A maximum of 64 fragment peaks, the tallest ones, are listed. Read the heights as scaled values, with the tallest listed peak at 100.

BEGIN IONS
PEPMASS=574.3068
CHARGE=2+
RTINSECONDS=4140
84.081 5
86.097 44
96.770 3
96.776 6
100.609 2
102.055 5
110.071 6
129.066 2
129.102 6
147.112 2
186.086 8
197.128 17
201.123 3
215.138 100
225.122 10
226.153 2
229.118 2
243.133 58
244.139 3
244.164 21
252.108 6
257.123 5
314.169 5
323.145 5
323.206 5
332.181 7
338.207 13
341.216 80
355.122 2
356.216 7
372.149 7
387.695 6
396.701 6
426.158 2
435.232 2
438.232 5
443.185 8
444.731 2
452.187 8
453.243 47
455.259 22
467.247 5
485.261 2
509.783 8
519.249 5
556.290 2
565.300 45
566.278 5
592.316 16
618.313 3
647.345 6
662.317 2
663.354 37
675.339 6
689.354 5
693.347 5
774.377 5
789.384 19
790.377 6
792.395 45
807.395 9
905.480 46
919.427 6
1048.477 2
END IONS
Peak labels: 84.081: immonium K-NH3 | 86.097: immonium L/I | 102.055: a1 | 110.071: immonium H | 129.102: y1-H2O | 147.112: y1 | 215.138: a2 | 225.122: b2-H2O | 226.153: y2-H2O | 243.133: b2 | 244.164: y2 | 252.108: internal HN | 314.169: internal LEA | 323.145: internal AHN | 323.206: y3-H2O | 332.181: y6²⁺ | 338.207: b3-H2O | 341.216: y3 | 356.216: b3 | 387.695: y7-H2O²⁺ | 396.701: y7²⁺ | 438.232: y4-NH3 | 444.731: y8-NH3²⁺ | 452.187: internal EAHN | 453.243: y8²⁺ | 455.259: y4 | 467.247: b4-H2O | 485.261: b4 | 509.783: y9²⁺ | 556.290: b5 | 565.300: precursor-H2O²⁺ | 592.316: y5 | 663.354: y6 | 675.339: b6-H2O | 693.347: b6 | 774.377: y7-H2O | 789.384: b7-H2O | 792.395: y7 | 807.395: b7 | 905.480: y8
Sequence: EILEAHNPPK 0.99
Modifications: none; Molecular formula: C51H82N14O16; Mass error: -3.7 ppm; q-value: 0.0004; Observed mass: 1146.599 Da

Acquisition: Recorded for this sample: organism: Synechococcus; treatment: cyanophage infection. Proteins were proteolysed with trypsin. Spectra were acquired by HCD fragmentation; the instrument was Q Exactive.